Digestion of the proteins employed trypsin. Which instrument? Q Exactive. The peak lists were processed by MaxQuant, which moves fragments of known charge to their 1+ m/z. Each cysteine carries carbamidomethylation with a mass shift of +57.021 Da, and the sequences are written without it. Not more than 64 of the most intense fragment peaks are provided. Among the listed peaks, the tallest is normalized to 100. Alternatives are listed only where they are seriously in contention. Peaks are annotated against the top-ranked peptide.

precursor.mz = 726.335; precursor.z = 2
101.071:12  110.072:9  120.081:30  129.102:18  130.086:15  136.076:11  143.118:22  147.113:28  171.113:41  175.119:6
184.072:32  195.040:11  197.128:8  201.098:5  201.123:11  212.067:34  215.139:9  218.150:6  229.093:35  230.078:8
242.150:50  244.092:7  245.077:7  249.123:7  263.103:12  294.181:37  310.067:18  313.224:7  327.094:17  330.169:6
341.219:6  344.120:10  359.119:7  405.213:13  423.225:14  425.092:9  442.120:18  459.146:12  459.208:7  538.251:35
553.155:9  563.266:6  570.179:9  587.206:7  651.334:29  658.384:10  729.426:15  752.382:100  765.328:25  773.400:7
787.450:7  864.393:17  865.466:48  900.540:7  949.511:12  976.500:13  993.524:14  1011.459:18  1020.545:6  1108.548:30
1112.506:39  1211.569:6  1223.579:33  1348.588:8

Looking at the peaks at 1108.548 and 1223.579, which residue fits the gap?
Subtraction gives 115.031, which matches the residue mass of aspartate (D) (115.027).

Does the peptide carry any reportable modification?
No modification to report.

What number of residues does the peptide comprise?
12 residues in total.

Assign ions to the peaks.
147.113 -> y(1), 294.181 -> y(2), 423.225 -> y(3), 538.251 -> y(4), 651.334 -> y(5), 752.382 -> y(6), 865.466 -> y(7), 993.524 -> y(8), 1108.548 -> y(9), 1223.579 -> y(10), 229.093 -> b(2), 344.120 -> b(3), 459.146 -> b(4), 587.206 -> b(5), 129.102 -> y(1)-H2O, 130.086 -> y(1)-NH3, 405.213 -> y(3)-H2O, 976.500 -> y(8)-NH3, 212.067 -> b(2)-NH3, 327.094 -> b(3)-NH3, 442.120 -> b(4)-NH3, 570.179 -> b(5)-NH3, 201.098 -> a(2), 197.128 -> internal IT-H2O, 215.139 -> internal IT, 230.078 -> internal ND, 242.150 -> internal QI, 244.092 -> internal DQ, 245.077 -> internal DE, 330.169 -> internal TLD, 359.119 -> internal DDQ, 459.208 -> internal TLDE, 101.071 -> Imm-Q, 120.081 -> Imm-F

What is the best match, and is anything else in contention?
NNDDQITLDEFK 0.99

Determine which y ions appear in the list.
y1, y2, y3, y4, y5, y6, y7, y8, y9 and y10.

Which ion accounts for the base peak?
Peak at m/z 752.382, assigned y(6): the last 6 residues (TLDEFK), charge 1+.